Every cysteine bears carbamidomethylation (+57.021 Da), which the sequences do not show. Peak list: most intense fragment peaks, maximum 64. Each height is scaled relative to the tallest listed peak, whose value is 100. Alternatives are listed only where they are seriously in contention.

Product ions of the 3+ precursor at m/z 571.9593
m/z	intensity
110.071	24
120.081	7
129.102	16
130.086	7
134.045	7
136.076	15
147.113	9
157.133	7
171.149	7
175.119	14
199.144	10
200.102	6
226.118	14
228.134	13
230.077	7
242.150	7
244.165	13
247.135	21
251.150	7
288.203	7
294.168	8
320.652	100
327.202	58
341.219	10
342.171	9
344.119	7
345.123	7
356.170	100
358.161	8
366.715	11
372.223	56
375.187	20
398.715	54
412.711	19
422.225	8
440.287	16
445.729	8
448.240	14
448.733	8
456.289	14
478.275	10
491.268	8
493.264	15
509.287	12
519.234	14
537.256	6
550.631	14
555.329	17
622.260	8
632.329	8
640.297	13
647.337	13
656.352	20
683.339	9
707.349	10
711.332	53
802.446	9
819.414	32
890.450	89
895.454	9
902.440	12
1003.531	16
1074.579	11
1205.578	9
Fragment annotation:
ion	m/z
imm. H	110.071
imm. F	120.081
y1-H2O	129.102
y1-NH3	130.086
imm. Y	136.076
y1	147.113
QA internal	200.102
PQ internal	226.118
b4++	247.135
b2	294.168
b5++	320.652
b6++	356.170
y3	372.223
b7++	412.711
b3	422.225
y7++	445.729
y4-H2O	491.268
b4	493.264
y4	509.287
AYFH internal	519.234
b5	640.297
b6-CH4SO	647.337
y5	656.352
a6	683.339
b6	711.332
y6	819.414
y7	890.450
b8	895.454
y8	1003.531
y9	1074.579
b10	1205.578
Sequences that fit:
* RHQAM[+15.9949]AIAYFHPQK [almost certain, 99%]
Modified residues: oxidation on M5 | Chemical formula: C77H116N24O19S | Monoisotopic mass: 1712.8569 Da | Precursor error: -0.5 ppm | Bonds covered: 11 of 13 | Protein: tRNA (uracil-5-)-methyltransferase homolog A (TRMT2A, Q8IZ69) | Protein positions: 323-336 | Species: Homo sapiens | Neutral mass: 1712.856 Da | Residues whose order the peaks leave open: R1-H2, P12-Q13

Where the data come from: Source organism: Homo sapiens. The digest was prepared with trypsin. Fragmentation was carried out by HCD.